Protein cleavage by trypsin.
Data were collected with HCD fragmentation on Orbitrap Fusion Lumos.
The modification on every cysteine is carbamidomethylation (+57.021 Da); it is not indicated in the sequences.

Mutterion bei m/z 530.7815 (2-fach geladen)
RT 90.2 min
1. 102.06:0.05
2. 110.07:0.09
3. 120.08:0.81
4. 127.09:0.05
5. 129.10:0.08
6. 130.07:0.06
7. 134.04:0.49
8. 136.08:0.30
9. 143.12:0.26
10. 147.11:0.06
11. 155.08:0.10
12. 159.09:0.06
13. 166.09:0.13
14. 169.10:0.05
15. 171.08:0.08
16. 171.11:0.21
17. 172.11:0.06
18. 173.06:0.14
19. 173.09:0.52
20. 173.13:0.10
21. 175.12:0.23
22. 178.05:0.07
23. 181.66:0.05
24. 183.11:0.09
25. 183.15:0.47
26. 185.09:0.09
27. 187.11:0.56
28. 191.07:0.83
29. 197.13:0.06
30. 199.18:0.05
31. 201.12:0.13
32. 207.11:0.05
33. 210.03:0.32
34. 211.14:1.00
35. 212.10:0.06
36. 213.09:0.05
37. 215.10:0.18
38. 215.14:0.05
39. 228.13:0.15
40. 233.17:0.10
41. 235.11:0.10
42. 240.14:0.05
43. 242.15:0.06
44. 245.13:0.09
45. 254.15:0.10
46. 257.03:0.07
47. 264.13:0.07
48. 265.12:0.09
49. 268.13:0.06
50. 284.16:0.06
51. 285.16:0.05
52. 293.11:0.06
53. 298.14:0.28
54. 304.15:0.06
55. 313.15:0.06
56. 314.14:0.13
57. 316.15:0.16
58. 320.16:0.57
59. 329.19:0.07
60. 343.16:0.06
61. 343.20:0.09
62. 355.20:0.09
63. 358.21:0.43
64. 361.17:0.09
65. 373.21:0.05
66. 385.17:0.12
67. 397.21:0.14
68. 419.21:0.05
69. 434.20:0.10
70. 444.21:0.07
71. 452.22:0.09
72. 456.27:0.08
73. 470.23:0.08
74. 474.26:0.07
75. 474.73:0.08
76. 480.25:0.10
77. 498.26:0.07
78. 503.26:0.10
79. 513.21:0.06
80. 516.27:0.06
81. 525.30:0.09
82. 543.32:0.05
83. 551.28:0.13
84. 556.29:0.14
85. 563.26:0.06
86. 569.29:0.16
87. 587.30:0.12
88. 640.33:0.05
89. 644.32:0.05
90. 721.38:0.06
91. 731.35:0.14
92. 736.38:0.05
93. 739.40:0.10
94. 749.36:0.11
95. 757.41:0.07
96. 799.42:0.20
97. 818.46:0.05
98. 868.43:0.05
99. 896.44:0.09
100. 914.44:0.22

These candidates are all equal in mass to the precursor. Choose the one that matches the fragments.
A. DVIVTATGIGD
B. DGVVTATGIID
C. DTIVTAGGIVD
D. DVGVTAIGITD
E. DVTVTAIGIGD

Answer: E

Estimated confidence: 99%
Peak labels: {"y(1)": 134.04, "y(2)": 191.07, "y(3)": 304.15, "y(4)": 361.17, "y(5)": 474.26, "b(2)": 215.10, "b(3)": 316.15, "b(5)": 516.27, "b(6)": 587.30, "b(8)": 757.41, "y(2)-H2O": 173.06, "y(4)-H2O": 343.16, "b(3)-H2O": 298.14, "b(4)-H2O": 397.21, "b(5)-H2O": 498.26, "b(6)-H2O": 569.29, "b(8)-H2O": 739.40, "a(2)": 187.11, "int. GIG": 228.13, "int. AIG": 242.15, "int. TAIG": 343.20, "int. TVTA": 373.21}